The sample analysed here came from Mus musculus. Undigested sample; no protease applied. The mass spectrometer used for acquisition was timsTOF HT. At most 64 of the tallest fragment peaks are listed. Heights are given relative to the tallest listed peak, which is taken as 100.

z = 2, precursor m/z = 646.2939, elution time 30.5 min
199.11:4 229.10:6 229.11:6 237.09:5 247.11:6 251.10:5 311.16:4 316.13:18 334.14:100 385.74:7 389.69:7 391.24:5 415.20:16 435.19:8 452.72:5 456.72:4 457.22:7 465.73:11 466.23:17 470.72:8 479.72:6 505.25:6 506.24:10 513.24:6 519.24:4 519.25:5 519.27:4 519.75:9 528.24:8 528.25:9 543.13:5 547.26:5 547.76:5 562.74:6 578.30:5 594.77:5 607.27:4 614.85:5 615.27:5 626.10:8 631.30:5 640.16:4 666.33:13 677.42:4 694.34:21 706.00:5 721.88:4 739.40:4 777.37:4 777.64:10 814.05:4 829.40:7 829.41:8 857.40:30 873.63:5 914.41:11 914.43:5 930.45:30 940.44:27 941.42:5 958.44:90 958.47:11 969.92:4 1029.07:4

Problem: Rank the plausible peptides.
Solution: GERGFFYTPMS, 99%

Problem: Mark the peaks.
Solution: 334.14 = y3, 958.44 = b8, 857.40 = b7, 930.45 = a8, 940.44 = b8-H2O, 694.34 = b6, 316.13 = y3-H2O, 666.33 = a6, 528.25 = b9²⁺, 435.19 = y4, 470.72 = b8-H2O²⁺, 829.40 = a7, 229.10 = int PM, 479.72 = b8²⁺, 941.42 = b8-NH3, 547.26 = b5, 237.09 = y2, 519.27 = a5, 199.11 = int TP, 519.24 = b9-H2O²⁺

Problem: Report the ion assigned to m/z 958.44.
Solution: The ion at m/z 958.44 is b8, corresponding to the first 8 residues (GERGFFYT), charge 1+.

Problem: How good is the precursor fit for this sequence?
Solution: The m/z should be 646.2924 in theory, so the error is +2.3 ppm.

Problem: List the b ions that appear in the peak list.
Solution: b5, b6, b7, b8 and b9.